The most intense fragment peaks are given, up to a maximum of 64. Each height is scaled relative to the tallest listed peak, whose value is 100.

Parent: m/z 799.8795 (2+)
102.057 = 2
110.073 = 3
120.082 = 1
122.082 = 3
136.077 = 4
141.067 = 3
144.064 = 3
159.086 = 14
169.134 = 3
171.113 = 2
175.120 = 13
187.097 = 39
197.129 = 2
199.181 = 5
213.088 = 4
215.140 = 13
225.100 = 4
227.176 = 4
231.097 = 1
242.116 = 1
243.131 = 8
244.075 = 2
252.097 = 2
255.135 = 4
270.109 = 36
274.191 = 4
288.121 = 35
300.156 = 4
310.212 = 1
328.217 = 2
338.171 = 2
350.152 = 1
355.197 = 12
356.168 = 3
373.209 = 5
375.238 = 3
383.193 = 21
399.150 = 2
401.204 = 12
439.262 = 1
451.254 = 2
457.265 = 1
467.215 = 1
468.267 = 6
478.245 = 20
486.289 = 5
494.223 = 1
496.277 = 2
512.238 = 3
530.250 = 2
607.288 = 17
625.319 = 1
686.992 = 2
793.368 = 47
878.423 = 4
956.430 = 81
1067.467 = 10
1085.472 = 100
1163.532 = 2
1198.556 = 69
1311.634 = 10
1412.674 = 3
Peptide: GETLLEYWECTVR
Posterior probability: 0.99
Mods: none; Elemental formula: C71H107N17O23S; Theoretical neutral mass: 1597.7446 Da; Error: -0.1 ppm; Share of listed intensity explained: 78%; Cleavages seen: 10 of 12; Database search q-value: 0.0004; Protein's organism: Paramecium tetraurelia; Neutral mass: 1597.744 Da; Order taken from the database: G1-T3
Assignments: {"imm E": 102.057, "imm Y": 136.077, "y1": 175.120, "internal TL-H2O": 197.129, "internal LL-CO": 199.181, "internal ET-H2O": 213.088, "internal TL": 215.140, "internal LL": 227.176, "internal ET": 231.097, "b3-H2O": 270.109, "y2": 274.191, "b3": 288.121, "internal YW": 350.152, "a4": 373.209, "y3": 375.238, "b4-H2O": 383.193, "b4": 401.204, "internal ETLL": 457.265, "y4": 478.245, "b5-H2O": 496.277, "y5": 607.288, "b6-H2O": 625.319, "y6": 793.368, "y7": 956.430, "y8-H2O": 1067.467, "y8": 1085.472, "y9": 1198.556, "y10": 1311.634}

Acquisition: Sample source (organism): Paramecium tetraurelia. Sample conditions: material: whole-cell extract; time: beginning of sexual cycle (meiosis); medium: WGP medium, then starved; extract: anti-FLAG immunoprecipitate. The proteins were cleaved with trypsin. The data come from Q Exactive.